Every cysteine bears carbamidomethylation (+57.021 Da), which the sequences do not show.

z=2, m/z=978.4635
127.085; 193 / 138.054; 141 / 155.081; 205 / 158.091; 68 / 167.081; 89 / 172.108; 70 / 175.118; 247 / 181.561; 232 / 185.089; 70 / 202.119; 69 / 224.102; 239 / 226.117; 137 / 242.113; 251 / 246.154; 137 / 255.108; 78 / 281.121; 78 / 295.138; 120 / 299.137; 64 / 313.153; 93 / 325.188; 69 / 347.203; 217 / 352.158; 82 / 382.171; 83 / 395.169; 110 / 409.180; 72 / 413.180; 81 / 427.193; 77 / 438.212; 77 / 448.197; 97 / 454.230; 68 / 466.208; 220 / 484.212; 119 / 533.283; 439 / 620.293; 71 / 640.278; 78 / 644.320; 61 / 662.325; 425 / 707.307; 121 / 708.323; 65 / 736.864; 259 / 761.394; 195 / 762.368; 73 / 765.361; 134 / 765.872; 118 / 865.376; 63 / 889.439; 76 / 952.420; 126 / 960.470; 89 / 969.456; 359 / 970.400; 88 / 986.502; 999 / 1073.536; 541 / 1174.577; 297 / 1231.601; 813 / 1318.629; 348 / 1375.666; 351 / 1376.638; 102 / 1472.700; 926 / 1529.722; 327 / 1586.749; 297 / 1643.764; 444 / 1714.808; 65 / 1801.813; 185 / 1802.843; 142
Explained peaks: {"y8": 986.502, "y14": 1472.700, "y11": 1231.601, "y9": 1073.536, "y17": 1643.764, "y4": 533.283, "y5": 662.325, "parent-H2O(2+)": 969.456, "y13": 1375.666, "y12": 1318.629, "y15": 1529.722, "y10": 1174.577, "y16": 1586.749, "y14(2+)": 736.864, "b3": 242.113, "y1": 175.118, "b3-H2O": 224.102, "b7-H2O": 466.208, "y3": 347.203, "b2": 155.081, "y6": 761.394, "a2": 127.085, "y19": 1801.813, "internal PQ": 226.117, "y2": 246.154, "y15(2+)": 765.361, "b13-H2O": 952.420, "b10-H2O": 707.307, "b4-H2O": 295.138, "b7": 484.212, "b4": 313.153, "internal PS-H2O": 167.081, "b5-H2O": 352.158, "b6": 427.193, "y7": 889.439, "b6-H2O": 409.180, "internal PS": 185.089, "internal PQV": 325.188, "internal PQVE": 454.230, "y1-NH3": 158.091, "y18": 1714.808, "b12-H2O": 865.376, "y5-H2O": 644.320}
Sequence: GPSAGGGPGSGTSPQVEWTAR, probability 99%
Modified residues: none; Formula: C82H126N26O30; Calculated monoisotopic mass: 1954.9133 Da; Mass error: -0.4 ppm; Share of listed intensity explained: 84%; From protein: Myosin-14 (MYH14, Q7Z406); Location: 33-53

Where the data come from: Material from Homo sapiens was analysed. The enzyme used for digestion was trypsin. Peptides were fragmented with HCD and the spectra were recorded on Orbitrap Eclipse.